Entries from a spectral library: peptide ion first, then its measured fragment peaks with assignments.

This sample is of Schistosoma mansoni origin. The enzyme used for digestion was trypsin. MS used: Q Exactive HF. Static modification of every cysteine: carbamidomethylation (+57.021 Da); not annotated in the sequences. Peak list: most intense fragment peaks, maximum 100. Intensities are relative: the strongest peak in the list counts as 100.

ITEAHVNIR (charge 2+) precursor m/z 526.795
• 79.847  1
• 80.827  1
• 84.045  5 imm E-H2O
• 84.081  8
• 86.097  19 imm L/I
• 88.965  1
• 97.272  2
• 101.071  2
• 102.055  2 imm E
• 110.071  43 imm H
• 112.062  1
• 112.087  8 imm R-NH3
• 112.598  2
• 114.520  1
• 116.071  2
• 120.081  4
• 128.111  1
• 129.102  11
• 131.081  1
• 136.075  11
• 138.066  2
• 143.117  2
• 145.221  1
• 147.065  2
• 147.112  1
• 157.108  2 y1-H2O+
• 158.092  2 y1-NH3+
• 166.086  1
• 170.560  1
• 175.119  33 y1+
• 197.128  1 b2-H2O+
• 198.704  3
• 198.715  2
• 200.171  1
• 209.103  2
• 209.139  19
• 223.155  3
• 229.031  1
• 237.134  10
• 267.877  1
• 286.150  5
• 303.387  2
• 313.653  1
• 329.833  1
• 332.207  1
• 379.094  1
• 382.113  2
• 388.159  3
• 403.826  1
• 428.719  2
• 431.235  2 b8-NH3++
• 470.253  3 y8++
• 499.316  3
• 501.315  3 y4+
• 505.240  2
• 590.397  2
• 621.297  3
• 638.376  3 y5+
• 643.317  3
• 644.260  3
• 661.280  6
• 709.404  5 y6+
• 757.348  12
• 760.347  10
• 799.368  3
• 800.355  8
• 806.365  3
• 835.358  2
• 838.456  4 y7+
• 851.404  29
• 856.418  6
• 879.393  16
• 897.409  24
• 928.001  2
• 991.456  6
• 1031.525  15
• 1036.494  10
• 1053.508  100
How sure: very strong, 99%

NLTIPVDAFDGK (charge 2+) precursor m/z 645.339
• 102.055  1
• 110.071  3
• 120.081  7 imm F
• 129.102  8 y1-H2O+
• 136.075  6
• 141.102  2
• 147.113  3 y1+
• 155.117  6
• 159.112  1
• 169.133  10 int PV-CO
• 173.128  2
• 175.119  5
• 183.112  8
• 183.149  1
• 187.071  2 int DA
• 187.144  4 int LT-CO
• 197.128  4 int PV
• 198.183  10
• 200.139  40 a2+
• 204.134  5 y2+
• 211.108  5 b2-NH3+
• 215.138  2 int LT
• 217.081  2
• 228.134  26 b2+
• 240.135  1
• 244.165  2
• 263.102  1 int FD
• 270.144  2
• 293.160  1
• 294.144  4
• 303.388  1
• 304.160  1
• 310.214  2 int IPV
• 311.171  67 b3-H2O+
• 312.155  17 b3-NH3+
• 316.150  1
• 319.161  8 y3+
• 329.181  11 b3+
• 334.140  2 int DAF
• 355.195  2
• 357.633  1
• 383.191  14 int PVDA
• 402.228  5
• 424.254  4 b4-H2O+
• 449.167  2 int DAFD
• 466.228  11 y4+
• 471.210  1
• 484.287  5
• 502.266  5
• 530.259  5 int PVDAF
• 537.265  14 y5+
• 572.276  2
• 599.810  2
• 608.580  1
• 652.293  19 y6+
• 710.344  2
• 750.563  2
• 751.364  6 y7+
• 758.489  2
• 758.631  2
• 830.400  3 y8-H2O+
• 848.410  100 y8+
• 876.420  4
• 877.650  2
• 961.499  17 y9+
• 975.490  2
• 1020.774  2
• 1062.546  12 y10+
• 1074.564  2
• 1092.045  2
• 1264.985  2
How sure: very strong, 99%

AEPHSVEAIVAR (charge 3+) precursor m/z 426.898
• 101.071  23
• 102.055  37 imm E
• 110.071  47 imm H
• 112.087  3 imm R-NH3
• 116.071  3
• 119.049  3
• 120.081  12
• 127.086  3
• 129.102  42
• 136.076  37
• 143.118  2
• 147.112  8
• 155.081  18
• 157.133  3 int AI-CO
• 158.092  7 y1-NH3+
• 166.060  10
• 169.133  6
• 172.107  5
• 173.092  43 a2+
• 173.128  3
• 175.119  37 y1+
• 183.149  8
• 185.128  3 int AI
• 185.165  3
• 187.144  7
• 197.128  3
• 198.302  2
• 198.313  7
• 200.103  2
• 201.087  16 b2+
• 201.123  3
• 203.128  4
• 207.124  7 int PH-CO
• 211.144  3
• 225.098  4 int HS
• 229.129  6 y2-NH3+
• 235.118  51 int PH
• 240.134  4
• 245.077  2
• 246.156  11 y2+
• 261.155  3
• 262.150  11
• 272.171  4
• 274.970  2
• 276.145  2
• 288.202  3
• 294.156  6
• 304.140  2 int PHS-H2O
• 316.113  3
• 322.151  4 int PHS
• 328.198  2 y3-NH3+
• 341.157  4
• 345.224  44 y3+
• 368.228  2
• 385.255  29
• 391.208  3
• 399.839  8
• 403.207  4
• 410.244  2
• 417.876  2
• 446.238  2
• 448.214  17
• 454.242  4
• 458.307  15 y4+
• 493.218  3
• 496.269  4
• 502.335  6
• 504.292  8
• 517.274  10 b10++
• 522.315  4
• 529.346  26 y5+
• 537.253  2
• 550.262  10 int PHSVE
• 567.289  2
• 571.933  3
• 582.341  3
• 599.386  19
• 603.289  4 b6-H2O+
• 606.301  8
• 611.279  5
• 621.299  9 b6+
• 622.344  4
• 623.362  24
• 630.356  3
• 650.335  4
• 653.323  4
• 654.101  2
• 658.390  16 y6+
• 667.354  3
• 722.432  5
• 730.318  2
• 740.355  8
• 750.341  5 b7+
• 757.456  14 y7+
• 819.480  45
• 821.378  5 b8+
• 826.475  10 y8-H2O+
• 844.487  100 y8+
• 933.567  3
• 981.548  22 y9+
How sure: very strong, 99%